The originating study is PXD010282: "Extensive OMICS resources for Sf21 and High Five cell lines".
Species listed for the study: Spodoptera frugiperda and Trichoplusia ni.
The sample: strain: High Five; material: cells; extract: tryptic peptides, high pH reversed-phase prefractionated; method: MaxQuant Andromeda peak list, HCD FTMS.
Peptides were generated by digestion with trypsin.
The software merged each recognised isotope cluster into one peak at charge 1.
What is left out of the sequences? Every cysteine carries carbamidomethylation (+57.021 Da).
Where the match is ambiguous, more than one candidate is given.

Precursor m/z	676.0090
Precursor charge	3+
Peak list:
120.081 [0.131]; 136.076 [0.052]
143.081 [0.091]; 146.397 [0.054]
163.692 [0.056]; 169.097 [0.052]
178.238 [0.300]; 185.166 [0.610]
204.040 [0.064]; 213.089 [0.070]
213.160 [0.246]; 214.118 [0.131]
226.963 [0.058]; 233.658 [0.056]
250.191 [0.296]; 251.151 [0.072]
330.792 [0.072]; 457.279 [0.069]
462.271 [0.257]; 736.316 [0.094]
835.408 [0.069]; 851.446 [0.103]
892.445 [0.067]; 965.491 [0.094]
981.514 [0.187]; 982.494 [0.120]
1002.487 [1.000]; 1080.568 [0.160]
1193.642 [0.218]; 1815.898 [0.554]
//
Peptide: AAAFWLNLHPSGEGDLATR
Chance of being right: 60%
Also possible: something unlisted [40%]
Fragment annotation:
1002.49: y10
143.08: b2
214.12: b3
120.08: immonium F